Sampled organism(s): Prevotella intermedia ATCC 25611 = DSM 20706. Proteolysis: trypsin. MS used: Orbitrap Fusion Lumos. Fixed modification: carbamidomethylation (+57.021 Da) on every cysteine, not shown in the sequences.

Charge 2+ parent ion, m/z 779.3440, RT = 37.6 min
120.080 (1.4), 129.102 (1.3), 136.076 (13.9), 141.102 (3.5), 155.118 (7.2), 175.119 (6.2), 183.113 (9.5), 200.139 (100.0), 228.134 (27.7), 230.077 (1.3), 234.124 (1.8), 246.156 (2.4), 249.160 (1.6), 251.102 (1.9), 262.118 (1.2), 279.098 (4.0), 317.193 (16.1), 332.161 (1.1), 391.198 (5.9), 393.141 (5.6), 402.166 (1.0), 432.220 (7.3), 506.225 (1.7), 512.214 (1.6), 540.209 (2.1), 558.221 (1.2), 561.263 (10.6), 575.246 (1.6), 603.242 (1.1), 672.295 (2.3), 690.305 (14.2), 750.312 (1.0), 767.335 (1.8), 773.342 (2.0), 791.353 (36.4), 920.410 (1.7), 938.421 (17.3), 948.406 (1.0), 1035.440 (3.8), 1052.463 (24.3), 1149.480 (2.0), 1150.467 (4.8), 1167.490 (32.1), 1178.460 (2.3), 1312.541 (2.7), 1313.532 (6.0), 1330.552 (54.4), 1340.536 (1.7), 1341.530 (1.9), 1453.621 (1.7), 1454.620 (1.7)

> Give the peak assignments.
175.12: y1 | 246.16: y2 | 317.19: y3 | 432.22: y4 | 561.26: y5 | 690.31: y6 | 791.35: y7 | 938.42: y8 | 1052.46: y9 | 1167.49: y10 | 1330.55: y11 | 228.13: b2 | 391.20: b3 | 506.23: b4 | 767.34: b6 | 1312.54: b11 | 672.30: y6-H2O | 773.34: y7-H2O | 920.41: y8-H2O | 1035.44: y9-NH3 | 1149.48: y10-H2O | 1150.47: y10-NH3 | 575.25: y10-H2O++ | 1313.53: y11-NH3 | 603.24: b5-NH3 | 750.31: b6-NH3 | 200.14: a2 | 230.08: internal DN | 234.12: internal NF-CO | 251.10: internal YD-CO | 262.12: internal NF | 279.10: internal YD | 393.14: internal YDN | 540.21: internal YDNF | 120.08: imm. F | 136.08: imm. Y

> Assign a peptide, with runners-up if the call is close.
NIYDNFTEEDAAR
Conf.: 99%